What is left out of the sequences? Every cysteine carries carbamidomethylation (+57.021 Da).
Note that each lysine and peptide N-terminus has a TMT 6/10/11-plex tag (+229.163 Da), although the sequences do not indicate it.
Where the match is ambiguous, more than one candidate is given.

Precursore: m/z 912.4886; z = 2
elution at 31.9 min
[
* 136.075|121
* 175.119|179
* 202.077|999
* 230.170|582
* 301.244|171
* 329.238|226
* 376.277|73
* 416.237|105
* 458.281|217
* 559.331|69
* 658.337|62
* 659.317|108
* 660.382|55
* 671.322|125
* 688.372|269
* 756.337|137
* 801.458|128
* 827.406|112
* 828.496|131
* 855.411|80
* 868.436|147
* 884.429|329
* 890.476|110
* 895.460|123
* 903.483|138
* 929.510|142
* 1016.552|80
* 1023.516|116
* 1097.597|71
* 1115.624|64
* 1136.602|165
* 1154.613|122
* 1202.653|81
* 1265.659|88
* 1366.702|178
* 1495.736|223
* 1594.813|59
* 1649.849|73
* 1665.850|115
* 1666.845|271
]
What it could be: {"VETELQSVSYQVGR": 0.99}
Formula: C76[13C]4H131N20[15N]O27; Calculated mass: 1822.9628 Da; Precursor error: -0.1 ppm; Explained intensity: 53%; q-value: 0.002; Measured neutral mass: 1822.963 Da; Order taken from the database: Y10-G13
Fragment matches:
- 175.12: y_1
- 895.46: y_8
- 1023.52: y_9
- 1136.60: y_10
- 1265.66: y_11
- 1366.70: y_12
- 1495.74: y_13
- 329.24: b_1
- 458.28: b_2
- 559.33: b_3
- 688.37: b_4
- 801.46: b_5
- 929.51: b_6
- 1016.55: b_7
- 1115.62: b_8
- 1202.65: b_9
- 1649.85: b_13
- 1097.60: b_8-18
- 301.24: a_1
- 903.48: prec-18(2+)
- 136.08: immonium Y
- 230.17: intact tag

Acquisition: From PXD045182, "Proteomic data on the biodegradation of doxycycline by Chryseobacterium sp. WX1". Source species: Chryseobacterium sp. P567. Sample details: strain: WX1; material: cells; time: 24 h; medium: doxycycline degradation medium. Peptides were generated by digestion with trypsin. How were the spectra acquired? On Orbitrap Exploris 480, using HCD.